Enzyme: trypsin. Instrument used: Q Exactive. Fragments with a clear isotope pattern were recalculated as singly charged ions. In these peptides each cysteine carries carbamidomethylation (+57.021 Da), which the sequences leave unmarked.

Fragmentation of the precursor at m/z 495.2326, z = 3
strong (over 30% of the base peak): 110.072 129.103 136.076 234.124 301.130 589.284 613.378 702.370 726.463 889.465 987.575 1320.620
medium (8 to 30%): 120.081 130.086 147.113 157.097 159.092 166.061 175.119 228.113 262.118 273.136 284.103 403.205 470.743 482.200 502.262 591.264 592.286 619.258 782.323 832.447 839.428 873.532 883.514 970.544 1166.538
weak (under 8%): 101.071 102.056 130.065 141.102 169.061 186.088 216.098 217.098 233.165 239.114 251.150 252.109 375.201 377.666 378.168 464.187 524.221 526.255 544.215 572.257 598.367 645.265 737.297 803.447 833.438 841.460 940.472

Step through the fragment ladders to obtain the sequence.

Neutral mass 1482.676 Da (precursor m/z 495.2326, 3+).

From a start of water plus a proton (19.018), the y ions read from the C-terminal end:
y1 175.119: +156.101 = R
y3 403.205: +228.086 = a mass that would fit M + P, or N + N
y4 589.284: +186.079 = W
y5 702.370: +113.086 = L/I
y6 839.428: +137.058 = H
y7 940.472: +101.044 = T
y? 1320.620: +380.148 = an open gap
Remaining mass between the last y ion and MH+: 163.06 = Y

Start at 1.007 (a proton) and follow the b series from the N-terminus:
b2 301.130: +300.123 = a mass that would fit H + Y, or N + W
b4 544.215: +243.085 = a mass that would fit D + Q, or E + N, or G + W
b5 645.265: +101.050 = T
b6 782.323: +137.058 = H

Between the cleavages of b 301.130 and y 1320.620, by the precursor mass: 137.06 = H

Reading, N- to C-terminus: YH<243.085>THLW<228.086>R (unresolved stretches are given as masses). L is written for L/I.

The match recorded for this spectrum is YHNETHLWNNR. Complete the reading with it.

NE accounts for the 243.085 gap (calc. 243.086).
NN accounts for the 228.086 gap (calc. 228.086).
The peptide's calculated mass is 1482.675 Da.

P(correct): 0.99
Annotated peaks:
589.284	y4
110.072	imm H
702.370	y5
1320.620	y10
301.130	b2
136.076	imm Y
839.428	y6
403.205	y3
175.119	y1
592.286	y9++
782.323	b6
273.136	a2
470.743	y7++
1166.538	y9-NH3
482.200	int(HNET)
159.092	imm W
252.109	int(HN)
251.150	int(HL)
102.056	imm E
645.265	b5
544.215	b4
239.114	int(TH)
526.255	y8-H2O++
940.472	y7
572.257	y4-NH3